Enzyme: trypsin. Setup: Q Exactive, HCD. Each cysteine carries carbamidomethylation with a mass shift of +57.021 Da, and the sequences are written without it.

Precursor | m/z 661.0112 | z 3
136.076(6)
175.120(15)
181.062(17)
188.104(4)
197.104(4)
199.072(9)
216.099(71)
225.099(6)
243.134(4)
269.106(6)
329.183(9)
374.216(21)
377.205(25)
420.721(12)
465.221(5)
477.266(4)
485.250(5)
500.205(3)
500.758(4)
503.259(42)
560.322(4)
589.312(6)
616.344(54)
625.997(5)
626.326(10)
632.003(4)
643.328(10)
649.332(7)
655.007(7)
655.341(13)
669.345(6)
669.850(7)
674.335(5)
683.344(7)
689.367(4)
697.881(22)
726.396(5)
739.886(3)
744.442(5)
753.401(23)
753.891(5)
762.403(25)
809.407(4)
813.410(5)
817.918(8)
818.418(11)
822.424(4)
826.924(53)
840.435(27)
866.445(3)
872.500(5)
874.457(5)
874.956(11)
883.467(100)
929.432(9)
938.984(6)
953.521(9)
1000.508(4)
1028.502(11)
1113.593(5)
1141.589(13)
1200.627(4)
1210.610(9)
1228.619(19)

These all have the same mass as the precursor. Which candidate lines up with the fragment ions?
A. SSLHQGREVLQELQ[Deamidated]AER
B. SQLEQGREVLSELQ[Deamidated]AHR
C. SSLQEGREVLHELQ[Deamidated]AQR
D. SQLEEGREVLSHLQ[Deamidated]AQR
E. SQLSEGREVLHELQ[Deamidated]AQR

Choose D, SQLEEGREVLSHLQ[Deamidated]AQR. b and y ions that find a matching peak: 2 for A, 7 for B, 6 for C, 23 for D and 10 for E.

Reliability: 0.95
Peak identities:
175.120	y1
188.104	a2
197.104	internal SH-CO
199.072	b2-NH3
216.099	b2
225.099	internal SH
243.134	internal LE
329.183	b3
374.216	y3
377.205	y6++
420.721	y7++
465.221	b8++
477.266	y8++
485.250	y4-H2O
503.259	y4
589.312	y15+++
616.344	y5
632.003	y16+++
655.007	precursor-H2O+++
655.341	precursor-NH3+++
674.335	b12-H2O++
683.344	b12++
689.367	y12-NH3++
697.881	y12++
739.886	b13++
753.401	y6
753.891	y13-NH3++
762.403	y13++
817.918	y14-H2O++
818.418	y14-NH3++
822.424	y7-H2O
826.924	y14++
840.435	y7
874.457	y15-H2O++
874.956	y15-NH3++
883.467	y15++
929.432	b8
938.984	y16-NH3++
953.521	y8
1000.508	a9
1028.502	b9
1113.593	a10
1141.589	b10
1200.627	a11
1210.610	b11-H2O
1228.619	b11